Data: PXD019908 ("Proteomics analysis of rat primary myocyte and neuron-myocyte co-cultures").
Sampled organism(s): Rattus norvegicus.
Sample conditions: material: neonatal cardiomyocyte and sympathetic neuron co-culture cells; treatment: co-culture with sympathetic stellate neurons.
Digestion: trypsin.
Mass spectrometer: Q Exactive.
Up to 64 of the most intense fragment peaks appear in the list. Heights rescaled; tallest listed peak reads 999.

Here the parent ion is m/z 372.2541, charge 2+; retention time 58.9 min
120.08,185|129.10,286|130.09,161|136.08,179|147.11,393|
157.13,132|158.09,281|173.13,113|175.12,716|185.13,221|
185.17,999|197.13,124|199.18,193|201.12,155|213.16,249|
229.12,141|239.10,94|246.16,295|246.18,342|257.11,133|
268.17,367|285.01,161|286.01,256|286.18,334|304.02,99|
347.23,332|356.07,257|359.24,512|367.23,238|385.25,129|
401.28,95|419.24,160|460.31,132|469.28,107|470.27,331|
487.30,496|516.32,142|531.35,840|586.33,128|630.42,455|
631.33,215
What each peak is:
147.11: y1 +K
246.18: y2 +V
347.23: y3 +T
460.31: y4 +L
531.35: y5 +A
630.42: y6 +V
213.16: b2 +IV
129.10: y1-H2O
130.09: y1-NH3
185.17: a2
268.17: int(ALT-H2O)
286.18: int(ALT)
385.25: int(VALT)
Match: IVALTVK
Confidence in the match: almost certain, 99%
Calculated monoisotopic mass: 742.4953 Da
Precursor mass error: -2.2 ppm
Share of listed intensity explained: 45%
Protein: Small ribosomal subunit protein uS15m (Mrps15, Q5XI37)
Measured neutral mass: 742.494 Da
Order not shown by the fragments: none